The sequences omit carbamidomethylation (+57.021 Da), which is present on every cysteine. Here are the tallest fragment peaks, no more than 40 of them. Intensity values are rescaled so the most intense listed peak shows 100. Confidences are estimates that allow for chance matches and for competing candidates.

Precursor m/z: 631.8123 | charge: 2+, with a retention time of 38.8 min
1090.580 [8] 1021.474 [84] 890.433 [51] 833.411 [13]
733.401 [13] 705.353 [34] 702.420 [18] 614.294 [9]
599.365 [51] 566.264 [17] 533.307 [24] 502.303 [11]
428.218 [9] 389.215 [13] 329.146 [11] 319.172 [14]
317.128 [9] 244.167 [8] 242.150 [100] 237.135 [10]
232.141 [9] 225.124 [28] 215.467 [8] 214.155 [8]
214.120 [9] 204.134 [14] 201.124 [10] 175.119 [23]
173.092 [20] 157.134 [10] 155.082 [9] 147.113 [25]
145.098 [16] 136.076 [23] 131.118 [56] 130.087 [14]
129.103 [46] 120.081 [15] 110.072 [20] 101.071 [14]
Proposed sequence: LQMGQGDTLSGR
Confidence: 99%
Modifications: none; Bond coverage: 8 of 11; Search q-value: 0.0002; Protein: NADH:ubiquinone oxidoreductase complex I (Esi_0013_0187, D8LEE1); Residues: 488-499
Marked peaks:
- 101.071: imm. Q
- 175.119: y1
- 201.124: int. LS
- 214.155: a2
- 225.124: b2-17
- 232.141: y2
- 242.150: b2
- 317.128: int. QMG
- 319.172: y3
- 533.307: y5
- 566.264: y11-18^2+
- 705.353: y7
- 833.411: y8
- 890.433: y9
- 1021.474: y10

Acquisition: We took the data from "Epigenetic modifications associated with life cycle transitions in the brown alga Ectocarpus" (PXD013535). The specimen is from Ectocarpus siliculosus. Sample details: strain: Ec32; material: histones from isolated nuclei; extract: acid-extracted histones, SDS-PAGE gel band, protease digest. Digestion protease: trypsin. The measurements used Q Exactive HF-X as the mass spectrometer and HCD for fragmentation.